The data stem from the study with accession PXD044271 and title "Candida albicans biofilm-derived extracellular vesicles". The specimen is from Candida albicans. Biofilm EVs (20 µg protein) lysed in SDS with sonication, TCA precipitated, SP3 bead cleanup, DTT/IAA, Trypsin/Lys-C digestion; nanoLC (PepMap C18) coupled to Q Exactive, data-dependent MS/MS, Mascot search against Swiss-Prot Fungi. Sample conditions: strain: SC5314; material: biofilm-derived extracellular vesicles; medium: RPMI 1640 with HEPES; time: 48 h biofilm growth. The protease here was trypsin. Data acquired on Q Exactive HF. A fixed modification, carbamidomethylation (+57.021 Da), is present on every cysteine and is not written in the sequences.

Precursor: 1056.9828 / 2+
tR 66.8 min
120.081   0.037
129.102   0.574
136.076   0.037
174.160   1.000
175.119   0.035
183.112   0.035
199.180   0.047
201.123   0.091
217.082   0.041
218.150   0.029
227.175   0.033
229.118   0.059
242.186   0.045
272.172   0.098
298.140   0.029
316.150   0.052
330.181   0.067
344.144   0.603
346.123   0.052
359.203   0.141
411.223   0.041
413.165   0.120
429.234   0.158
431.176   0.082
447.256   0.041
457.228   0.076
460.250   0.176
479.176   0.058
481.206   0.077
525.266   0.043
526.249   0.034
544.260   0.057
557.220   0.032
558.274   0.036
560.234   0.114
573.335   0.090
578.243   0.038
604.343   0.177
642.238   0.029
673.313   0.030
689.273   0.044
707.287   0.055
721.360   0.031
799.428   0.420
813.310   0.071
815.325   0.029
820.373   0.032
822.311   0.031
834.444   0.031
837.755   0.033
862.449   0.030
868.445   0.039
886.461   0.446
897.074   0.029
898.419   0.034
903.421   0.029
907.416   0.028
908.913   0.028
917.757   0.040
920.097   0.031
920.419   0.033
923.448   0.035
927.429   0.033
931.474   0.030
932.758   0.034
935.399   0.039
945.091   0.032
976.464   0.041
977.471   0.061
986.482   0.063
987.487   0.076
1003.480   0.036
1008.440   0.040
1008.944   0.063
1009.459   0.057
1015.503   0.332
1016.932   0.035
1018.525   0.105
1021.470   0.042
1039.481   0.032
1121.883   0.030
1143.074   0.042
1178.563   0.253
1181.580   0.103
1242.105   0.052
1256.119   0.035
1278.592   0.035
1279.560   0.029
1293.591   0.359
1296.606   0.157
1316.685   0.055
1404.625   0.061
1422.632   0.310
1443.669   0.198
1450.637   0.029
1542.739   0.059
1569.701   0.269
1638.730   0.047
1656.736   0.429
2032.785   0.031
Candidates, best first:
#1 IDDISFEDYESPEITSPR: 0.99
PTMs: none
Elemental formula: C92H137N21O36
Calculated mass: 2111.9535 Da
Precursor error: -1.2 ppm
Explained intensity: 50%
Bond coverage: 15 of 17
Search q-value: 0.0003
Protein match: L-iditol 2-dehydrogenase (XYL2, A0A1D8PUB4)
Precursor neutral mass: 2111.951 Da
Residues whose order the peaks leave open: I1-D2, P12-E13
Assigned peaks: 175.119: y_1+; 272.172: y_2+; 359.203: y_3+; 460.250: y_4+; 573.335: y_5+; 799.428: y_7+; 886.461: y_8+; 1015.503: y_9+; 1178.563: y_10+; 1293.591: y_11+; 1422.632: y_12+; 1569.701: y_13+; 1656.736: y_14+; 229.118: b_2+; 344.144: b_3+; 457.228: b_4+; 544.260: b_5+; 820.373: b_7+; 935.399: b_8+; 868.445: y_8-H2O+; 1404.625: y_12-H2O+; 1638.730: y_14-H2O+; 526.249: b_5-H2O+; 673.313: b_6-H2O+; 201.123: a_2+; 316.150: a_3+; 429.234: a_4+; 217.082: internal-ES; 431.176: internal-DDIS; 479.176: internal-SFED; 120.081: immonium F; 136.076: immonium Y